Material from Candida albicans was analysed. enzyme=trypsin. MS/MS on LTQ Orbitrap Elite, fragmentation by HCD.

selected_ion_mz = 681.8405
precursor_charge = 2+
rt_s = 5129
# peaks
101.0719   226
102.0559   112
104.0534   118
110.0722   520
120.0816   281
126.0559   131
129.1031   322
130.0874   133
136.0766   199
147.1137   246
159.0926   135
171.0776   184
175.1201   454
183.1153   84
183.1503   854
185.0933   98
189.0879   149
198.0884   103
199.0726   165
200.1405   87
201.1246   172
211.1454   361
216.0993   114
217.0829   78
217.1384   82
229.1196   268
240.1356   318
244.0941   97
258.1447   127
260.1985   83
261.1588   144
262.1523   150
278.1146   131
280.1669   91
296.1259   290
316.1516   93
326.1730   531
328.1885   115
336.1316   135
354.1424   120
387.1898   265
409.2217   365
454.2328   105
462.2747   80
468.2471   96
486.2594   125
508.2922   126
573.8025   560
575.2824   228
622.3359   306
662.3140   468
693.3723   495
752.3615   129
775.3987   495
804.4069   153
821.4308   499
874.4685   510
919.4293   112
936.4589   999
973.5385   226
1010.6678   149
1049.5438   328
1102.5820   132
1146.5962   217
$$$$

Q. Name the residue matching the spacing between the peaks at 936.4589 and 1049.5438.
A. The residue mass of leucine or isoleucine (L/I) is 113.0841, which matches the gap of 113.0849.

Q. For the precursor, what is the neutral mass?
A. The value is 1361.666 Da, the product of (m/z − 1.00728) and 2.

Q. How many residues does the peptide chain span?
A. It contains 12 residues.

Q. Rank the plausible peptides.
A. ESPLDQANVFSR
Probability correct: 99%

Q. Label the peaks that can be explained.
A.
101.0719 imm(Q)
102.0559 a1
120.0816 imm(F)
175.1201 y1
189.0879 a2
199.0726 b2-H2O
217.0829 b2
262.1523 y2
296.1259 b3-H2O
326.1730 PLD internal
409.2217 y3
454.2328 PLDQ internal
508.2922 y4
573.8025 y10 2+
622.3359 y5
693.3723 y6
804.4069 y7-NH3
821.4308 y7
919.4293 y8-NH3
936.4589 y8
1049.5438 y9
1146.5962 y10
Probably mixed in: ASVEVVISPTSDR (2+), giving b3 258.1447, b4 387.1898, b5 486.2594, y5 575.2824, y6 662.3140, y7 775.3987, y8 874.4685, y9 973.5385, y10 1102.5820